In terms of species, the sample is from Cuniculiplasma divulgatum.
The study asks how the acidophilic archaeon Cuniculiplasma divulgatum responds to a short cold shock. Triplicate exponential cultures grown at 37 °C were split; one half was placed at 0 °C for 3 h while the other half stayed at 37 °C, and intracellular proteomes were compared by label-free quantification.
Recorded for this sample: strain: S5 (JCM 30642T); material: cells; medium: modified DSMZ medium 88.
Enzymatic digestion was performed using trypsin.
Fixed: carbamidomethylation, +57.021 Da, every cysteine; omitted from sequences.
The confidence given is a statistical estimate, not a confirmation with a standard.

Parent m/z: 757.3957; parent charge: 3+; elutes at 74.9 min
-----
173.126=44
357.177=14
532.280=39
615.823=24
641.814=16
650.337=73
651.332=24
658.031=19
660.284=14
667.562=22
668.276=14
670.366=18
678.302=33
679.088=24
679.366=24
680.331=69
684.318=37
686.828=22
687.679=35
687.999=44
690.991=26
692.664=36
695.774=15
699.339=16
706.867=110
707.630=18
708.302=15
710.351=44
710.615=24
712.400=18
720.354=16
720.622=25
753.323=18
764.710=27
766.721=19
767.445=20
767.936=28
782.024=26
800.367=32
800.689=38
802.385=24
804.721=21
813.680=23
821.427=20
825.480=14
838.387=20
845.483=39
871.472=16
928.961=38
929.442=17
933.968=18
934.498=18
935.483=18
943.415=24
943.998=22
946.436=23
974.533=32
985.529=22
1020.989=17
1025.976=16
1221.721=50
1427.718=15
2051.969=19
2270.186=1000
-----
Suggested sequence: MGITGNYGPGTPLSVIIDHVTK (tentative)
Observed mass: 2269.165 Da
Explained peaks: 712.400 (y6); 825.480 (y7); 934.498 (y18^2); 1221.721 (y11); 2270.186 (parent)